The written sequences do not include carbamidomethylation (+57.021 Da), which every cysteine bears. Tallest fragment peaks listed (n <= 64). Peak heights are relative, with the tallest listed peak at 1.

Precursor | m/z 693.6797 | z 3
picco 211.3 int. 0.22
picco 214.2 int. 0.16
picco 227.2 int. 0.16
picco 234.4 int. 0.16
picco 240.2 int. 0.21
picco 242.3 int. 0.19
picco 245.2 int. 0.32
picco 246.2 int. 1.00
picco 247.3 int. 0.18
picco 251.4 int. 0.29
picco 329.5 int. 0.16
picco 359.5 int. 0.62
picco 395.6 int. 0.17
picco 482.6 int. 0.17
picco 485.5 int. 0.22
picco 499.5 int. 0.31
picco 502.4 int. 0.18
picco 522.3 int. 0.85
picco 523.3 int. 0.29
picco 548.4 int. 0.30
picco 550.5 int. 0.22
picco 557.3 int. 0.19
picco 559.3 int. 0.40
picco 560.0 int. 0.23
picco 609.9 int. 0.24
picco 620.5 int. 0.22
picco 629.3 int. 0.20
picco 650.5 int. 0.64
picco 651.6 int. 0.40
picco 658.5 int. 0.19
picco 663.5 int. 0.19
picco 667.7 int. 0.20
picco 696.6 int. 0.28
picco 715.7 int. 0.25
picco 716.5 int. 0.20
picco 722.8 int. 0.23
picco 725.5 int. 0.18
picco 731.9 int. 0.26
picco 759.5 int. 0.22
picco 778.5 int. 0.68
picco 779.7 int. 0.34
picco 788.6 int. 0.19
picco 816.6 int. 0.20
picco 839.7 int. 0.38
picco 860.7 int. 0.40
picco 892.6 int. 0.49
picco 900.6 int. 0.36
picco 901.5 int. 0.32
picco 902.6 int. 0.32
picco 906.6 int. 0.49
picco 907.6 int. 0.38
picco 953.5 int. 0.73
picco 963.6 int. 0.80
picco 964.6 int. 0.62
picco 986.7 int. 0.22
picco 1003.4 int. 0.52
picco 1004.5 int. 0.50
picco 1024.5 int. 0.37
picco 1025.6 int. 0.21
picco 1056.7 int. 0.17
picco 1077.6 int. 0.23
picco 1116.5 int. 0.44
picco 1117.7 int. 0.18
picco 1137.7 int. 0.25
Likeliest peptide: RPFESEEGALGQQQYLAR
Confidence in the match: 99%
Modified residues: none; Formula: C90H139N27O30; Calculated mass: 2078.0181 Da; Explained intensity: 47%; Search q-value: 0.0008; Source protein: Chromodomain helicase DNA binding protein 9 (CHD9, A0A8V0ZM70); Residues: 2367-2384
Fragment ions:
picco 211.3 int. 0.22 <none>
picco 214.2 int. 0.16 <none>
picco 227.2 int. 0.16 <none>
picco 234.4 int. 0.16 <none>
picco 240.2 int. 0.21 <none>
picco 242.3 int. 0.19 <none>
picco 245.2 int. 0.32 <none>
picco 246.2 int. 1.00 <y2>
picco 247.3 int. 0.18 <none>
picco 251.4 int. 0.29 <none>
picco 329.5 int. 0.16 <none>
picco 359.5 int. 0.62 <y3>
picco 395.6 int. 0.17 <none>
picco 482.6 int. 0.17 <y8(2+)>
picco 485.5 int. 0.22 <none>
picco 499.5 int. 0.31 <none>
picco 502.4 int. 0.18 <b9(2+)>
picco 522.3 int. 0.85 <y4>
picco 523.3 int. 0.29 <y4 isotope>
picco 548.4 int. 0.30 <none>
picco 550.5 int. 0.22 <none>
picco 557.3 int. 0.19 <none>
picco 559.3 int. 0.40 <b10(2+)>
picco 560.0 int. 0.23 <none>
picco 609.9 int. 0.24 <none>
picco 620.5 int. 0.22 <none>
picco 629.3 int. 0.20 <none>
picco 650.5 int. 0.64 <y5>
picco 651.6 int. 0.40 <none>
picco 658.5 int. 0.19 <none>
picco 663.5 int. 0.19 <none>
picco 667.7 int. 0.20 <y12(2+)>
picco 696.6 int. 0.28 <none>
picco 715.7 int. 0.25 <b13(2+)>
picco 716.5 int. 0.20 <none>
picco 722.8 int. 0.23 <none>
picco 725.5 int. 0.18 <none>
picco 731.9 int. 0.26 <y13(2+)>
picco 759.5 int. 0.22 <none>
picco 778.5 int. 0.68 <y6>
picco 779.7 int. 0.34 <none>
picco 788.6 int. 0.19 <none>
picco 816.6 int. 0.20 <none>
picco 839.7 int. 0.38 <none>
picco 860.7 int. 0.40 <b15(2+)>
picco 892.6 int. 0.49 <none>
picco 900.6 int. 0.36 <none>
picco 901.5 int. 0.32 <none>
picco 902.6 int. 0.32 <none>
picco 906.6 int. 0.49 <y7>
picco 907.6 int. 0.38 <none>
picco 953.5 int. 0.73 <b17(2+)>
picco 963.6 int. 0.80 <y8>
picco 964.6 int. 0.62 <y8 isotope>
picco 986.7 int. 0.22 <none>
picco 1003.4 int. 0.52 <b9>
picco 1004.5 int. 0.50 <none>
picco 1024.5 int. 0.37 <none>
picco 1025.6 int. 0.21 <none>
picco 1056.7 int. 0.17 <none>
picco 1077.6 int. 0.23 <none>
picco 1116.5 int. 0.44 <b10>
picco 1117.7 int. 0.18 <b10 isotope>
picco 1137.7 int. 0.25 <none>

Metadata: The biological material was derived from Gallus gallus. Enzyme: trypsin. The data come from LTQ Orbitrap Velos. The fragment scans are low resolution (about ±0.5 m/z).